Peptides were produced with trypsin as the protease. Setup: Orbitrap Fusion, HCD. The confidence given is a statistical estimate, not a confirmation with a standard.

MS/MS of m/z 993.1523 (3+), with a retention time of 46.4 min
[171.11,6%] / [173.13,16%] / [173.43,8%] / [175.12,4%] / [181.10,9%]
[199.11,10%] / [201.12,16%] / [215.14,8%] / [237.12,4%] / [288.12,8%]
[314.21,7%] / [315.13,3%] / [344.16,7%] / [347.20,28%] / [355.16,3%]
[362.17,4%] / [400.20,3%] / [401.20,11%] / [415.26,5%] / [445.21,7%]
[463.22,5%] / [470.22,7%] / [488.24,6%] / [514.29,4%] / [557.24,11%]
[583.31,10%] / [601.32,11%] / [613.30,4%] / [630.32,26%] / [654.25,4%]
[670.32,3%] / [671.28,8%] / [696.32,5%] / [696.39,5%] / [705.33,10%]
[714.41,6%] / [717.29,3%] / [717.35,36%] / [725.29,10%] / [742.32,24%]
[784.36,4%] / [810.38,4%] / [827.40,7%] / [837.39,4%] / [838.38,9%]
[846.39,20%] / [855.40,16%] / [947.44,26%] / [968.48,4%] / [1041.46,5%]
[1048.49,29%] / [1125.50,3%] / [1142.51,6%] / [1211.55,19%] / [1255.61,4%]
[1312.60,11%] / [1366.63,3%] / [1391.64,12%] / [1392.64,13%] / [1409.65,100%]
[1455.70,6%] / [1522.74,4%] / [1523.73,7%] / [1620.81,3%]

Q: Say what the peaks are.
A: 175.12 (y1 +R) | 347.20 (y3 +AT) | 630.32 (y6 +PAD) | 717.35 (y7 +S) | 846.39 (y8 +E) | 947.44 (y9 +T) | 1048.49 (y10 +T) | 1211.55 (y11 +Y) | 1312.60 (y12 +T) | 1409.65 (y13 +P) | 705.33 (y13(2+)) | 1522.74 (y14 +L) | 201.12 (b2 +SI) | 314.21 (b3 +I) | 415.26 (b4 +T) | 601.32 (b6 +GE) | 714.41 (b7 +L) | 1455.70 (b14) | 445.21 (y4-17) | 613.30 (y6-17) | 1391.64 (y13-18) | 696.32 (y13-18(2+)) | 583.31 (b6-18) | 696.39 (b7-18) | 173.13 (a2) | 171.11 (internal-PT-28) | 181.10 (internal-PT-18) | 199.11 (internal-PT) | 215.14 (internal-IT) | 288.12 (internal-TGE) | 315.13 (internal-ENA) | 344.16 (internal-PTY-18) | 362.17 (internal-PTY) | 401.20 (internal-ITGE) | 463.22 (internal-PTYT) | 557.24 (internal-PSGWE) | 671.28 (internal-PSGWEN) | 1392.64 (y13-18 iso1) | 1523.73 (y14 iso1)

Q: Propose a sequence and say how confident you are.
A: SIITGELPSGWENALPTYTTESPADATR
P(correct): 99%
Also possible: none

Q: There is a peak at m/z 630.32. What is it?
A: m/z 630.32 = y6; the last 6 residues (PADATR), charge 1+.

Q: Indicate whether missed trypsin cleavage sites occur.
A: Missed cleavages: none.

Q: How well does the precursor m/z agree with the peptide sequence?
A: The theoretical value, m/z 993.1524, yields a relative error of -0.1 ppm.

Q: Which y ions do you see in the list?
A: y1, y3, y6, y7, y8, y9, y10, y11, y12, y13 and y14.